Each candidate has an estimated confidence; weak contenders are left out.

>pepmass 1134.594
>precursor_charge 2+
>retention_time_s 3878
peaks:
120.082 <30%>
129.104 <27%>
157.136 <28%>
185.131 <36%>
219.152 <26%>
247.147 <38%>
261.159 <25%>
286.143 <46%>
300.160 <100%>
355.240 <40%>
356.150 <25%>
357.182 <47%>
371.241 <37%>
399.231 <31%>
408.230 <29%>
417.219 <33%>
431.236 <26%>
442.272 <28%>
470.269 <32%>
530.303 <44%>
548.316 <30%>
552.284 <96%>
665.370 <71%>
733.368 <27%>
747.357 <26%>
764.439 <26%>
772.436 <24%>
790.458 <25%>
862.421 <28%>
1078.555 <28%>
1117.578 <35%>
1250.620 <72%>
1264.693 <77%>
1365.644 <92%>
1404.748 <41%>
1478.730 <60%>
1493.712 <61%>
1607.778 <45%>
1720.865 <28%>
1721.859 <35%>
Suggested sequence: VFTSLLEIDGDADQVLGSFNK (very strong, 99%)
Modifications: none; Molecular formula: C101H158N24O35; Monoisotopic mass: 2267.1321 Da; Matched intensity: 53%; Backbone bonds with an ion: 11 of 20; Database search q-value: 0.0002; Protein: DUF871 domain-containing protein (RAK27_05845, A0AAW9JRN1); Position in protein: 33-53; Organism: Carnobacterium maltaromaticum; Measured neutral mass: 2267.173 Da; Order not shown by the fragments: V1-F2, T3-L5, G10-Q14, G17-S18, N20-K21
Peak identities:
- 120.082: immonium F
- 129.104: y1-H2O
- 219.152: a2
- 247.147: b2
- 261.159: y2
- 286.143: IDG internal
- 408.230: y3
- 417.219: b4-H2O
- 530.303: b5-H2O
- 548.316: b5
- 552.284: y5
- 665.370: y6
- 764.439: y7
- 772.436: b7-H2O
- 1250.620: y12
- 1365.644: y13
- 1478.730: y14
- 1607.778: y15
- 1720.865: y16
- 1721.859: y16 iso1

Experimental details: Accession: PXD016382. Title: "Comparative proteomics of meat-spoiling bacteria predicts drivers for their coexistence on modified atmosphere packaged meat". Recorded for this sample: material: bacterial cells; medium: meat simulation medium; time: exponential growth phase. Digestion was done with trypsin. Fragmentation by HCD; spectra measured on Q Exactive HF-X.